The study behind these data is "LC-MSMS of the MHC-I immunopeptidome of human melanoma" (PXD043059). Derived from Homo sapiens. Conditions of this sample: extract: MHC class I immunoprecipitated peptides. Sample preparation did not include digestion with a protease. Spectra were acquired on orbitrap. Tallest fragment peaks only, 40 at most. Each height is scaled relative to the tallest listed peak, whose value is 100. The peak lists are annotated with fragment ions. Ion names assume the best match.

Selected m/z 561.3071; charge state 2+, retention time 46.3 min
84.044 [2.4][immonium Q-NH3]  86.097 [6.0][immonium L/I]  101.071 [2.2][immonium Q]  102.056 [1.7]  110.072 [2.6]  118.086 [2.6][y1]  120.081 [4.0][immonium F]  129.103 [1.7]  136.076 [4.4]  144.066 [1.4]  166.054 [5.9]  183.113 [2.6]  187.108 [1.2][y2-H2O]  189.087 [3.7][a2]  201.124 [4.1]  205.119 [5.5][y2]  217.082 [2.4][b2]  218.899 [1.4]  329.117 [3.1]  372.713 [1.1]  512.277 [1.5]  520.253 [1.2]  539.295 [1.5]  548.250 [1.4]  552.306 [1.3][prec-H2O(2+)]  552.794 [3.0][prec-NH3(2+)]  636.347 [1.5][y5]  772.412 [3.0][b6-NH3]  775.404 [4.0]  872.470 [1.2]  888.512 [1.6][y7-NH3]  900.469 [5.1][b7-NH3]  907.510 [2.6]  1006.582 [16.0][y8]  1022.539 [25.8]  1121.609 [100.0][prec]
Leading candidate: DTIRRFQSV (prob. 0.99)
Mods: none | Formula: C48H80N16O15 | Precursor error: +0.7 ppm | Explained intensity: 70% | Precursor neutral mass: 1120.600 Da | Order taken from the database: I3-R4, R5-Q7